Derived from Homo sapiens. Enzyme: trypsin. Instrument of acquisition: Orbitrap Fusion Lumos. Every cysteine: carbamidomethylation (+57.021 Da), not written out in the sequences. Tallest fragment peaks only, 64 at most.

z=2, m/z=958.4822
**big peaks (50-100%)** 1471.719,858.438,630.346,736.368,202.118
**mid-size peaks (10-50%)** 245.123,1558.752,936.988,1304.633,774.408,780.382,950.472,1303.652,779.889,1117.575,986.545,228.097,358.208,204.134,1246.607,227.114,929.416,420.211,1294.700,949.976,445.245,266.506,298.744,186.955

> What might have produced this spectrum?
- SR[+0.9840]LSPAGEMKPMPLSEGK: fairly confident

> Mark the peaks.
y2 at 204.13, y4 at 420.21, y6 at 630.35, y8 at 858.44, y9 at 986.55, y10 at 1117.58, y11 at 1246.61, y12 at 1303.65, y14 at 1471.72, y14++ at 736.37, y15 at 1558.75, y15++ at 779.89, b2 at 245.12, b3 at 358.21, b4 at 445.25, b2-H2O at 227.11, b2-NH3 at 228.10, prec-NH3++ at 949.98, prec-NH3++ M+1 at 950.47

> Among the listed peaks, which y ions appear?
y2, y4, y6, y8, y9, y10, y11, y12, y14 and y15.

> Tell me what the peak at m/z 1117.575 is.
The m/z 1117.575 peak is y10, meaning the last 10 residues (MKPMPLSEGK), charge 1+.